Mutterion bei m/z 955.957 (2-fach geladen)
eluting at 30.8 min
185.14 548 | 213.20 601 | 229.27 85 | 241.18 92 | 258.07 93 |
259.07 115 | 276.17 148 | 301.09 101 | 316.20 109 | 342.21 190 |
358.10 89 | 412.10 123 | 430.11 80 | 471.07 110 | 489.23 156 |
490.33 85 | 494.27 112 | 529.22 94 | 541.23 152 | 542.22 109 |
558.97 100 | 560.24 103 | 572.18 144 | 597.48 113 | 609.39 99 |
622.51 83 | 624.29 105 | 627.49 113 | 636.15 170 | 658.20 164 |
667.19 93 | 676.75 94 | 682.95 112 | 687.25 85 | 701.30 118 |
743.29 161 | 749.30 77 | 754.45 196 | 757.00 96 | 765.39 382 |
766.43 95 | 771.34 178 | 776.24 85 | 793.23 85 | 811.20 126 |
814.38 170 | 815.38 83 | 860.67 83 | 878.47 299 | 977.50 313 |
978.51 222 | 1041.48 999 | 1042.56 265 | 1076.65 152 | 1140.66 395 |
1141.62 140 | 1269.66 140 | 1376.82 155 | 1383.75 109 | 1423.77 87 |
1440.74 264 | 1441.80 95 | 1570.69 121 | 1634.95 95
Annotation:
* 185.14 = a2
* 213.20 = b2
* 258.07 = y2-18
* 259.07 = y2-17
* 276.17 = y2
* 342.21 = b3
* 489.23 = y4
* 624.29 = b6-18
* 743.29 = a7
* 754.45 = b7-17
* 765.39 = y6
* 766.43 = y6 M+1
* 771.34 = b7
* 878.47 = y7
* 1041.48 = y8
* 1042.56 = y8 M+1
* 1140.66 = y9
* 1141.62 = y9 M+1
* 1269.66 = y10
* 1383.75 = y11
* 1440.74 = y12
* 1441.80 = y12 M+1
Best match: IVEEGNEVYLEM(+15.99)NVEK
Certainty: high
Molecular formula: C82H131N19O31S | Calculated mass: 1909.8979 Da | Explained intensity: 54% | Cleavages seen: 11 of 15 | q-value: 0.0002 | Protein: Putative outer membrane protein (Ccel_1549, B8I275) | Position in protein: 562-577 | Taxon: Ruminiclostridium cellulolyticum | Residues whose order the peaks leave open: I1-V2, E11-M12, N13-V14, E15-K16

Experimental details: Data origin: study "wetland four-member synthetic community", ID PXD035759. The sample: organism: Ruminiclostridium cellulolyticum + Desulfovibrio vulgaris + Methanospirillum hungatei + Methanosaeta concilii; strain: H10 + Hildenborough + JF-1 + GP6; material: cells (quad-culture cell pellet); medium: modified VM medium with 10 g/L cellulose. Enzymatic digestion was performed using trypsin. Instrument used: LTQ Orbitrap Elite. Fragmentation used: HCD. MS2 resolution: low (0.5 m/z tolerance).